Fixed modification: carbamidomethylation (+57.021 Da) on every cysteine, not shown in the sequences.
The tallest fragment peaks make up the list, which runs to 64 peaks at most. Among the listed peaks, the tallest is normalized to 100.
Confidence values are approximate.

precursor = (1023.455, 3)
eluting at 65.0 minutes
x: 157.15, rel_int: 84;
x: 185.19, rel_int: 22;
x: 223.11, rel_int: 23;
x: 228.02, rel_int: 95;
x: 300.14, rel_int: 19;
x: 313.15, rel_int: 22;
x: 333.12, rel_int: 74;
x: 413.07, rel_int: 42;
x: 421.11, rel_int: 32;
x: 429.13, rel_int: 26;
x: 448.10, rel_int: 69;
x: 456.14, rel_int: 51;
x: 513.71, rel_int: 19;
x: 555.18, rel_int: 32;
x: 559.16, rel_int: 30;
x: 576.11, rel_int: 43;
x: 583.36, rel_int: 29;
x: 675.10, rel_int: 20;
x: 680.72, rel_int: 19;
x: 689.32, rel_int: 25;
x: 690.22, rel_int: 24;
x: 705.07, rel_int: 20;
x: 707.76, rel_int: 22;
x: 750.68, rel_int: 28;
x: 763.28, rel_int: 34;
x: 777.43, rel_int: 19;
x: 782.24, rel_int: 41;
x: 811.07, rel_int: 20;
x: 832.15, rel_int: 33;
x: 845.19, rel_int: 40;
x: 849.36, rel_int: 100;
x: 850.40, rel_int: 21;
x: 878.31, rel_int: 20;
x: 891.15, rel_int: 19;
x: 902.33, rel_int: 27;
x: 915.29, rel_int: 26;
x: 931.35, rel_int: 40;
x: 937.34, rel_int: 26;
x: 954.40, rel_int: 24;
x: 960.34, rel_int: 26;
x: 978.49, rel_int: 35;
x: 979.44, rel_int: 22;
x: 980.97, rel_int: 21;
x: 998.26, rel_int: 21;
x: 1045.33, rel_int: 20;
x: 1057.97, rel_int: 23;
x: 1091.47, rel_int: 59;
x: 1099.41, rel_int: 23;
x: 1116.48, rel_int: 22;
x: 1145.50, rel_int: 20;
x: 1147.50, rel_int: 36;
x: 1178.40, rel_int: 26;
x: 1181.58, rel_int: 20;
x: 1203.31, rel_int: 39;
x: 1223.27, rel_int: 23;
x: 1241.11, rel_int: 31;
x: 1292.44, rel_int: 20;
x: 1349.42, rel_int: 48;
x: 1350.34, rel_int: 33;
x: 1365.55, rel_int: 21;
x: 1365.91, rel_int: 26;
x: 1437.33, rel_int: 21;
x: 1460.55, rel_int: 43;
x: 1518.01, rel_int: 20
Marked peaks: 157.15 = b_1; 228.02 = b_2; 313.15 = a_3; 333.12 = y_3; 448.10 = y_4; 456.14 = b_4; 555.18 = b_5; 576.11 = y_5; 689.32 = y_6; 763.28 = b_7; 849.36 = y_7; 850.40 = y_7 isotope; 937.34 = b_16-NH3++ or b_16-H2O++; 960.34 = y_8-H2O; 978.49 = y_8; 979.44 = y_8 isotope; 1091.47 = y_9; 1178.40 = y_10; 1181.58 = b_20-H2O++; 1292.44 = y_11; 1349.42 = y_12; 1350.34 = y_12 isotope
Peptide: [+43.0058]-LALDVAHIHEECCQGNSLECLQDGEK
How sure: 0.80
Other contenders: other (confidence 0.20)
Observed mass: 3067.343 Da

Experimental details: The protease used was trypsin. Precursor fragmentation: HCD. Fragments were measured at unit resolution, so match them within 0.5 m/z.